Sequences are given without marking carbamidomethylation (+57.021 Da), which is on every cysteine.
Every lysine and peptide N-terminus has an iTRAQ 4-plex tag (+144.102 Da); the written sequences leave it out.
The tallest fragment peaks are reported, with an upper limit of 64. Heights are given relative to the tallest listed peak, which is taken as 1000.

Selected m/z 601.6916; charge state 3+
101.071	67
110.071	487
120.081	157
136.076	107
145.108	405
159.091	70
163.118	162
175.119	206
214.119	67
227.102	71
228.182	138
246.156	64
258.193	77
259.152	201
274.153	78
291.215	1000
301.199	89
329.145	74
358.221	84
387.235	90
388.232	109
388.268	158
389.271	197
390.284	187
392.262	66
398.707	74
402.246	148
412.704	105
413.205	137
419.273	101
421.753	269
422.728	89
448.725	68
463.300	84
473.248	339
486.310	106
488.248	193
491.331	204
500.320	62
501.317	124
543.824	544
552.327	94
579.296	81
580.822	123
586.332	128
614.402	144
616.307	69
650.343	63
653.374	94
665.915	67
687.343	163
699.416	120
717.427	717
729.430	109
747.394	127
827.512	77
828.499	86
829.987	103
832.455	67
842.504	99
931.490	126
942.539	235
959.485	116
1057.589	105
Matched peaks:
- 291.215: y1 +K
- 390.284: y2 +V
- 491.331: y3 +T
- 717.427: y5 +PE
- 832.455: y6 +D
- 665.915: y9^2 +ILK
- 259.152: b1 +N
- 358.221: b2 +V
- 473.248: b3 +D
- 586.332: b4 +I
- 699.416: b5 +L
- 486.310: b6^2 +K
- 543.824: b7^2 +D
- 501.317: internal LKD
- 614.402: internal DILK
- 145.108: whole tag
Potential peptides: {"NVDILKDPETVK": 0.99}
Molecular formula: C72[13C]9H139N18[15N]3O24 | Mass error: +0.8 ppm | Cleavages seen: 10 of 11 | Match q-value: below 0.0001 | Protein: Exportin-1 (Xpo1, Q6P5F9) | Residues: 675-686 | Protein's organism: Mus musculus | Measured neutral mass: 1802.053 Da | Residues whose order the peaks leave open: P8-E9

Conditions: The analysed material came from Mus musculus. Sample details: material: sperm; itraq mix: Cmtm4 knockout and wild type. Cleaved with trypsin. Instrument for these spectra: Q Exactive.